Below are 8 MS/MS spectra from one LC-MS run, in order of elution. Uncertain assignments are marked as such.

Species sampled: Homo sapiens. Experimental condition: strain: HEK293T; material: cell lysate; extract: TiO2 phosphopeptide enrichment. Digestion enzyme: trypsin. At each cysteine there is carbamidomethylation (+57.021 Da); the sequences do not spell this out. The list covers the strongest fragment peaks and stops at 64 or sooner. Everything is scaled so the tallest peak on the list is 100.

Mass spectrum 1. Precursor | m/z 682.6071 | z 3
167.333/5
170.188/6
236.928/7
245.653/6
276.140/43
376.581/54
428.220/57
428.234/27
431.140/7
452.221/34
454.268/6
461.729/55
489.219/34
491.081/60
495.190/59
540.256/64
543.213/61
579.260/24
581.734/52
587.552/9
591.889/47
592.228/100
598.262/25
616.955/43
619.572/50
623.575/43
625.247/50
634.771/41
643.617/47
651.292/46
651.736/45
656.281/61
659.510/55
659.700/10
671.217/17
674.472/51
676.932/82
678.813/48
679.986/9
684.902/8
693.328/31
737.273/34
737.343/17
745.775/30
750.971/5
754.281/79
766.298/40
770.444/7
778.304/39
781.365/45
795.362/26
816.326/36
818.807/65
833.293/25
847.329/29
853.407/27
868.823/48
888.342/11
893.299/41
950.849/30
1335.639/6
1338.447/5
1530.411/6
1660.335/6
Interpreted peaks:
  598.26 y5
  754.28 y12++
  693.33 b7
  833.29 b14++
  868.82 b15++ +A
  745.78 y12-NH3++
  651.74 b11-H2O++
  676.93 prec-NH3+++
Likeliest peptide: SSVHQPGSHY[Phospho]CQGCAYK
Probability correct: 90%
Other possibilities: n/a

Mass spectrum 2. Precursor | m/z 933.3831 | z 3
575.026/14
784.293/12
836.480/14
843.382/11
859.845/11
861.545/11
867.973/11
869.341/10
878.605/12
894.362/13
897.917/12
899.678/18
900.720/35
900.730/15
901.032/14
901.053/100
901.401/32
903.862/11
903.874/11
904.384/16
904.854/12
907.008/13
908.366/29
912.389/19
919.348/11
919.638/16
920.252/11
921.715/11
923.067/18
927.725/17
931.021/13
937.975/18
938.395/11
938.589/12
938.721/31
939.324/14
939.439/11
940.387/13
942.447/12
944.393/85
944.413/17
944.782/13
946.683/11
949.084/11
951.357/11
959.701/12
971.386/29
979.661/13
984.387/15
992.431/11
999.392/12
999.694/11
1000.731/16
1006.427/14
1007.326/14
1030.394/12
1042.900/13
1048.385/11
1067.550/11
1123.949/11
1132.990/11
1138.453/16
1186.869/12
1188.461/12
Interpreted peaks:
  992.43 y8
  984.39 b8
  903.86 b15++
  1123.95 b19-H2O++
  1188.46 b20-H2O++
  900.72 prec-H3PO4+++
  901.05 prec-H3PO4+++ 13C
Likeliest peptide: VTRS[Phospho]PS[Phospho]PVPQEEHSDPEMTEEEK
Probability correct: 35%
Other possibilities: VTRSPS[Phospho]PVPQEEHS[Phospho]DPEMTEEEK (confidence 10%); VTRS[Phospho]PSPVPQEEHS[Phospho]DPEMTEEEK (confidence 5%)
These differ only in where the modification sits.

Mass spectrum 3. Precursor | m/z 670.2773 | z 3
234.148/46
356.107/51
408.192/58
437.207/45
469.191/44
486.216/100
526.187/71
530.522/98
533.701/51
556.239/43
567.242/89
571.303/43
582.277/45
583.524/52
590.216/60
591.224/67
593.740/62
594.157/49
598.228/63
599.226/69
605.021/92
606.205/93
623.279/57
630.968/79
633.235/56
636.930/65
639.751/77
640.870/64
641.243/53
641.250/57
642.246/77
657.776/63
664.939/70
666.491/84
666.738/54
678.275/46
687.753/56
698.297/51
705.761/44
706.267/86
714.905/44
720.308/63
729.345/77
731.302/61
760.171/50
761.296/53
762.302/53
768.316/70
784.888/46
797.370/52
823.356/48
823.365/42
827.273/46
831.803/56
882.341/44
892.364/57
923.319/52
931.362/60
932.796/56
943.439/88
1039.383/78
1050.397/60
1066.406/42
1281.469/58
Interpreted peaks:
  234.15 y2 +SK
  567.24 y5 +SMD
  823.37 y7 +QQ
  1066.41 y8 +Y[Phospho]
  533.70 y8++
  1281.47 y10 +SQ
  641.24 y10++
  705.76 y11++ +E
  762.30 y12++ +L
  486.22 b4
  943.44 b8
  678.28 y6-NH3
  882.34 y14-H2O++
  469.19 b4-NH3
  582.28 b5-NH3
  797.37 b7-H2O
Likeliest peptide: INEELESQY[Phospho]QQSMDSK
Probability correct: 90%
Other possibilities: n/a

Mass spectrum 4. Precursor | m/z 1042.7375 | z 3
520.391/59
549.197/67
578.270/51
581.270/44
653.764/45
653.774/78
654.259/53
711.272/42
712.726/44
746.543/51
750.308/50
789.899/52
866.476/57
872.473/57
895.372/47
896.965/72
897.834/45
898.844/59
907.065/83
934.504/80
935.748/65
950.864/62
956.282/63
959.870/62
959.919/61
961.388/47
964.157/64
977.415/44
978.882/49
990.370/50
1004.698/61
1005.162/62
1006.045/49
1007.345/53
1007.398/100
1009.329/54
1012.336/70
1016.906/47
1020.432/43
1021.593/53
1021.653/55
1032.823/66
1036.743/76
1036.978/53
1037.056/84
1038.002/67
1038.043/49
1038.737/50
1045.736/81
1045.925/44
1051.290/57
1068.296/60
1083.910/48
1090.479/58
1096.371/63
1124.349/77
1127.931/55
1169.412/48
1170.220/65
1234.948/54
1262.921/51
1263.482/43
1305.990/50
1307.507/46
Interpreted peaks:
  1096.37 y8
  653.76 y10++ +PL
  711.27 y11++ +D
  897.83 y14++ +DEE
  990.37 y16++ +NA
  961.39 b10
  1036.74 prec-H2O+++
  1037.06 prec-NH3+++
Likeliest peptide: GDSGVDTQNSEGNADEEDPLGPNCY[Phospho]YDK
Probability correct: 30%
Other possibilities: GDSGVDTQNSEGNADEEDPLGPNCYY[Phospho]DK (confidence 30%)
These differ only in where the modification sits.

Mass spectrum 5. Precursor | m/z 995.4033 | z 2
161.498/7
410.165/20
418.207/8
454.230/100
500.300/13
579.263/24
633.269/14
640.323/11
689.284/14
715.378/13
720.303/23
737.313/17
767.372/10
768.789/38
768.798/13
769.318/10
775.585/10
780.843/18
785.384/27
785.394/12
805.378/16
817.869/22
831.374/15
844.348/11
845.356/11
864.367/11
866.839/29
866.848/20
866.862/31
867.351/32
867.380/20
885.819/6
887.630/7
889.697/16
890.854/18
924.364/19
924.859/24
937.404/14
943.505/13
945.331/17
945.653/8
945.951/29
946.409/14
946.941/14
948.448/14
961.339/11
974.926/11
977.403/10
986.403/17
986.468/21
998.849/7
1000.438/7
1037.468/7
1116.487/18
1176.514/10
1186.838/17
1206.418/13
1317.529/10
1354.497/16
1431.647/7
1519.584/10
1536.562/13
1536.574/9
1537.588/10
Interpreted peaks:
  579.26 y5
  961.34 y8 +S[Phospho]SQ
  1536.57 y13
  768.79 y13++
  866.85 y15++ +PV
  924.36 y16++ +D
  454.23 b5
  785.38 b8 +PSF
  817.87 y15-H3PO4++
  767.37 b8-H2O
  946.41 prec-H3PO4++
  986.40 prec-H2O++
  867.35 y15++ 13C
  924.86 y16++ 13C
  1537.59 y13 13C
Likeliest peptide: AADPVPSFDES[Phospho]SQDTSEK
Probability correct: 50%
Other possibilities: AADPVPSFDESS[Phospho]QDTSEK (confidence 25%); AADPVPS[Phospho]FDESSQDTSEK (confidence 5%); AADPVPSFDESSQDTS[Phospho]EK (confidence 5%)
These differ only in where the modification sits.

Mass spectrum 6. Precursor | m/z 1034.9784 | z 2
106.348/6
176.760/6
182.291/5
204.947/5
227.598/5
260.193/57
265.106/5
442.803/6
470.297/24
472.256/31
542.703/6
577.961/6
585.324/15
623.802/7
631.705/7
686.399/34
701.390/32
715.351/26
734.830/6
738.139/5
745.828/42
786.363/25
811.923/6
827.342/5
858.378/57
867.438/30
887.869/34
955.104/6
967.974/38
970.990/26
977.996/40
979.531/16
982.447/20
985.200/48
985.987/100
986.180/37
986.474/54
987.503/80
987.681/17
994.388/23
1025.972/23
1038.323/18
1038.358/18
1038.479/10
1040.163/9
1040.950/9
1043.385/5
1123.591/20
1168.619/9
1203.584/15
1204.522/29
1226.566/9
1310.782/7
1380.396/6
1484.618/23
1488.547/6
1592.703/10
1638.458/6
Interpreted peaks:
  260.19 y2 +LK
  1484.62 y14
  470.30 b5
  585.32 b6 +D
  979.53 b10
  985.99 prec-H3PO4++
  1025.97 prec-H2O++
Likeliest peptide: GSVILDSGHLS[Phospho]TASSSDDLK
Probability correct: 25%
Other possibilities: GSVILDSGHLSTASSS[Phospho]DDLK (confidence 10%); GSVILDSGHLSTAS[Phospho]SSDDLK (confidence 10%); GSVILDSGHLST[Phospho]ASSSDDLK (confidence 10%)
These differ only in where the modification sits.

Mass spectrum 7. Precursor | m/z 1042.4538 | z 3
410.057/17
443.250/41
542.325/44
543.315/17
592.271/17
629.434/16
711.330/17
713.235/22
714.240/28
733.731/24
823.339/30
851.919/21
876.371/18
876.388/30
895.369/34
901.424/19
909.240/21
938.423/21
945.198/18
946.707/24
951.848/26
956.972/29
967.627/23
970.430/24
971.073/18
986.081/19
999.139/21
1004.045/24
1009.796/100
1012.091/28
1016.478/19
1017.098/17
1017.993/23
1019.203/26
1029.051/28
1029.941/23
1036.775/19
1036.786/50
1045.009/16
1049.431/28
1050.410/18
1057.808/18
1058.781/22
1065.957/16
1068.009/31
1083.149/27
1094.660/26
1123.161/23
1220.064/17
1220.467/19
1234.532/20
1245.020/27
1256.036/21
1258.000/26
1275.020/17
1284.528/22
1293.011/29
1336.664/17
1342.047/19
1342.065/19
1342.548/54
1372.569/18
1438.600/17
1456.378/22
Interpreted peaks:
  1049.43 y18++
  1342.05 y24++
  971.07 y26+++ +EV
  443.25 b4
  542.33 b5 +V
  1220.06 b23-H3PO4++
  1009.80 prec-H3PO4+++
  1036.78 prec-NH3+++
  1342.55 y24++ 13C
Likeliest peptide: TLEVVSPSQSVTGSAGHTPYY[Phospho]QS[Phospho]PTDEK
Probability correct: 20%
Other possibilities: TLEVVSPSQSVTGSAGHT[Phospho]PYYQS[Phospho]PTDEK (confidence 10%); TLEVVSPSQSVTGSAGHTPY[Phospho]YQS[Phospho]PTDEK (confidence 10%)
These differ only in where the modification sits.

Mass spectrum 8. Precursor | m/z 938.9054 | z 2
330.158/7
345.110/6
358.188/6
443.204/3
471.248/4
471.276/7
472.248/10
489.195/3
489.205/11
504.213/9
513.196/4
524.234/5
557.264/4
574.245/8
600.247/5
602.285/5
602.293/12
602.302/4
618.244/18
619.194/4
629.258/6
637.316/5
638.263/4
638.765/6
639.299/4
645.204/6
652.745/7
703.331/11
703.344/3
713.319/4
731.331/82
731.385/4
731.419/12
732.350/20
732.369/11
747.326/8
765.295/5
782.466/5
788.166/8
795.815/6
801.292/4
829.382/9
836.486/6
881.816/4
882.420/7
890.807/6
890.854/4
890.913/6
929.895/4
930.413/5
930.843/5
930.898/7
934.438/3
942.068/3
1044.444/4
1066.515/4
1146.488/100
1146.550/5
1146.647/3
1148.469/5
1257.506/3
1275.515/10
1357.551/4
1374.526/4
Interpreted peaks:
  1146.49 y10
  1275.52 y11 +E
  638.26 y11++
  489.21 b4
  602.29 b5 +L
  731.33 b6 +E
  1044.44 b9 +PDT
  1374.53 b11 +SY[Phospho]
  1257.51 y11-H2O
  629.26 y11-H2O++
  713.32 b6-H2O
  703.33 a6
  929.90 prec-H2O++
  471.25 int ELDL
  638.77 y11++ 13C
Likeliest peptide: MELDLEPDTSY[Phospho]GGTLR
Probability correct: 80%
Other possibilities: n/a